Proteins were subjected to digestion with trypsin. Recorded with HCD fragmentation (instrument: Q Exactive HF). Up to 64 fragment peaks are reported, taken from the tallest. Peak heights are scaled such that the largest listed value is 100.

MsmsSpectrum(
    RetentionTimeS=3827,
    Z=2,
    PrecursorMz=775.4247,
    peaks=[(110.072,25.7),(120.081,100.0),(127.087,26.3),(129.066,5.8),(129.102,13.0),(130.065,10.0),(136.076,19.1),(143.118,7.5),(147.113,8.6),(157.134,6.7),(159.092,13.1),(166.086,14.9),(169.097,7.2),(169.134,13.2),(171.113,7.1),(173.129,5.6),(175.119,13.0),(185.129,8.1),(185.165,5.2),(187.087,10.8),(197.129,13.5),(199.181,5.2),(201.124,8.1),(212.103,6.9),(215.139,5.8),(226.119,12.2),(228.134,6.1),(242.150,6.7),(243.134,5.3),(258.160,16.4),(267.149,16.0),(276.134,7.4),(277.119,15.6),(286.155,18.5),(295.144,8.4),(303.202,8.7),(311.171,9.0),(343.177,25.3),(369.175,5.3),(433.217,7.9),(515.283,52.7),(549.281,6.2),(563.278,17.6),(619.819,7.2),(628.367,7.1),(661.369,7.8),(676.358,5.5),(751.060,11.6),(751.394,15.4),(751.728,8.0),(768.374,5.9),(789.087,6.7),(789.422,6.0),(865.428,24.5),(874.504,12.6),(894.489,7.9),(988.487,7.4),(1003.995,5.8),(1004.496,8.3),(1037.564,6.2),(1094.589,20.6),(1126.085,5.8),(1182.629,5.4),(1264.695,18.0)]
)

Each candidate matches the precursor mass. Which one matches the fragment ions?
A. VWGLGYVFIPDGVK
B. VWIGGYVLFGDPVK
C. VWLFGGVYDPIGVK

A

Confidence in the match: secure, 99%
Ions assigned:
120.081	F immonium
129.102	y1-H2O
136.076	Y immonium
143.118	internal GL-CO
147.113	y1
159.092	W immonium
171.113	internal GL
228.134	internal GLG
258.160	a2
286.155	b2
303.202	y3
343.177	b3
369.175	internal PDGV
515.283	y5
628.367	y6
874.504	y8
1037.564	y9
1094.589	y10
1264.695	y12